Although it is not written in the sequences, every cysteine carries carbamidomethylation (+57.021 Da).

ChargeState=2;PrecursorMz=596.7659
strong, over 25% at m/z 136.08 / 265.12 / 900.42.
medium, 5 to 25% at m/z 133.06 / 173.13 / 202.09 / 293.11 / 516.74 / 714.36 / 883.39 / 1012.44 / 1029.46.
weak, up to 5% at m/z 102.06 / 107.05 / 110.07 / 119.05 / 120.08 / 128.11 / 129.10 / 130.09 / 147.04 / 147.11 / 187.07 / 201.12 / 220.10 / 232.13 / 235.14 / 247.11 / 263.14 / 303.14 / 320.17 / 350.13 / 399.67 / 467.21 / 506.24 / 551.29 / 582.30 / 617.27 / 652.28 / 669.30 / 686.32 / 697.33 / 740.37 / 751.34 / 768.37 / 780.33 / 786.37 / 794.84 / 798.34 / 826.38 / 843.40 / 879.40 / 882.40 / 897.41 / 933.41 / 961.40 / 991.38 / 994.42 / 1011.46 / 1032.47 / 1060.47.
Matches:
1. YEGEYRYVN	almost certain, 99%
Modified residues: none
Cleavages seen: 8 of 8
Source protein: ATP-binding cassette sub-family D member 3 (ABCD3, P28288)
Location: 261-269
Measured neutral mass: 1191.517 Da
Fragment annotation: immonium Y (136.08) | y7 (900.42) | a2 (265.12) | b2 (293.11) | y5 (714.36) | y7-NH3 (883.39) | y8 (1029.46) | y1 (133.06) | y8-NH3 (1012.44) | y5-NH3 (697.33) | b7 (961.40) | a8 (1032.47) | b6 (798.34) | immonium E (102.06) | b3 (350.13) | y8-H2O (1011.46) | b8 (1060.47) | y4 (551.29) | y6 (843.40) | internal GEYR (506.24) | a7 (933.41) | y2 (232.13) | internal YV-CO (235.14) | internal YV (263.14) | internal EG (187.07) | internal YRYV (582.30) | b6-H2O (780.33) | b6++ (399.67) | y7-H2O (882.40) | internal YR (320.17) | y6-NH3 (826.38)

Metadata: In terms of species, the sample is from Homo sapiens. The peptide ions were fragmented by HCD.